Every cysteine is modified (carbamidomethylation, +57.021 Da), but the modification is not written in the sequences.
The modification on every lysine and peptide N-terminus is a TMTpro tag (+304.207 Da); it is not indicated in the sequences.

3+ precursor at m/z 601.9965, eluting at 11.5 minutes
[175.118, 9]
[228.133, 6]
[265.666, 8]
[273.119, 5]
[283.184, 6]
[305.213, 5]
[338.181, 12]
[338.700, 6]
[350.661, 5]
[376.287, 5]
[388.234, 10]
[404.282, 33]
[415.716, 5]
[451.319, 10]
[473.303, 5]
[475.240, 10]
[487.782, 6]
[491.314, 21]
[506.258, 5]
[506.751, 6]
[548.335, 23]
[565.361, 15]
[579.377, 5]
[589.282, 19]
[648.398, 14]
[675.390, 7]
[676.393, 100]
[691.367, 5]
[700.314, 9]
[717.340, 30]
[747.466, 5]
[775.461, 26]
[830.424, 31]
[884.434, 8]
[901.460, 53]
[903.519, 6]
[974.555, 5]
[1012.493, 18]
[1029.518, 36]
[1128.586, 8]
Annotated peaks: y1 +R at 175.118, y2 +Y at 338.181, y3 +H at 475.240, y4 +N at 589.282, y5 +Q at 717.340, y6 +L at 830.424, y6^2+ at 415.716, y7 +A at 901.460, y8 +Q at 1029.518, y9 +V at 1128.586, b1 +V at 404.282, b2 +S at 491.314, b3 +G at 548.335, b4 +Q at 676.393, b5 +V at 775.461, b6 +Q at 903.519, b7 +A at 974.555, y5-17 at 700.314, y5-17^2+ at 350.661, y7-17 at 884.434, y8-17 at 1012.493, y8-17^2+ at 506.751, b2-18 at 473.303, a1 at 376.287, a4 at 648.398, a5 at 747.466, int QV at 228.133, int SGQ at 273.119, whole tag at 305.213
Best candidate: VSGQVQALQNHYR
Probability correct: 0.99
Bond coverage: 12 of 12
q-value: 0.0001
Protein: DNA-directed RNA polymerase, mitochondrial (POLRMT, O00411)
Species: Homo sapiens
Measured neutral mass: 1802.968 Da
Residues the ladder does not order: none

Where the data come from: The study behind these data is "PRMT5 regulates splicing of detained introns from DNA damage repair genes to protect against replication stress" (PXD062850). Sample origin: Homo sapiens. The sample: material: Merkel cell carcinoma cells. The digest was prepared with trypsin. These are HCD spectra acquired on Orbitrap Eclipse.